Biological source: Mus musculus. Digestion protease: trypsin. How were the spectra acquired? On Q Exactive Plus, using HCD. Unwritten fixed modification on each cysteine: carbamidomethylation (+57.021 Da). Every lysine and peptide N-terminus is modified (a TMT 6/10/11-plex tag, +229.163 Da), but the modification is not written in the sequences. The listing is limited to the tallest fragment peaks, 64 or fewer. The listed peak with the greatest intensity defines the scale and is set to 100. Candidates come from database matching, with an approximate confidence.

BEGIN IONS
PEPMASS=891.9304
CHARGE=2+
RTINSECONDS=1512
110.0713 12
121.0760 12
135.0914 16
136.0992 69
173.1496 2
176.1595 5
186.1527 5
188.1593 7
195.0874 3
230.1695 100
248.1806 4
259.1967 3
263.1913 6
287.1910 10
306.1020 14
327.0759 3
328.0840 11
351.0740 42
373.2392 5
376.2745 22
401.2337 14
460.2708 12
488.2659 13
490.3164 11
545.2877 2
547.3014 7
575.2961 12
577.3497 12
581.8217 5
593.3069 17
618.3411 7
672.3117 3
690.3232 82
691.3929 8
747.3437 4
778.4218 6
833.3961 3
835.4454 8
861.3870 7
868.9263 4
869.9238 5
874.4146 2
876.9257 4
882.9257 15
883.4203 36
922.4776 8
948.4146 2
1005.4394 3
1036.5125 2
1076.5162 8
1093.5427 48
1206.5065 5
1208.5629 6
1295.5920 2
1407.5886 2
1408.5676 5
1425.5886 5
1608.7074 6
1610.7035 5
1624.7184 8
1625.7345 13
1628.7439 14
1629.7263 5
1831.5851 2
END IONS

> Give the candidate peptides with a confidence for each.
GNSSN(deam)GNSGSNSNK [99%]

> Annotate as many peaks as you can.
376.2745,y1
490.3164,y2
577.3497,y3
691.3929,y4
778.4218,y5
835.4454,y6
922.4776,y7
1036.5125,y8
1093.5427,y9
1208.5629,y10
1295.5920,y11
287.1910,b1
401.2337,b2
488.2659,b3
575.2961,b4
690.3232,b5
747.3437,b6
861.3870,b7
948.4146,b8
1005.4394,b9
1206.5065,b11
1407.5886,b13
1076.5162,y9-17
672.3117,b5-18
259.1967,a1
373.2392,a2
460.2708,a3
547.3014,a4
833.3961,a7
882.9257,parent-18^2+
883.4203,parent-17^2+
230.1695,intact tag

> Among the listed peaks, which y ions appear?
y1, y2, y3, y4, y5, y6, y7, y8, y9, y10 and y11.

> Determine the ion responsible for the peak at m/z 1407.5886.
The ion b13 gives the peak at m/z 1407.5886; it corresponds to the first 13 residues (GNSSNGNSGSNSN), charge 1+.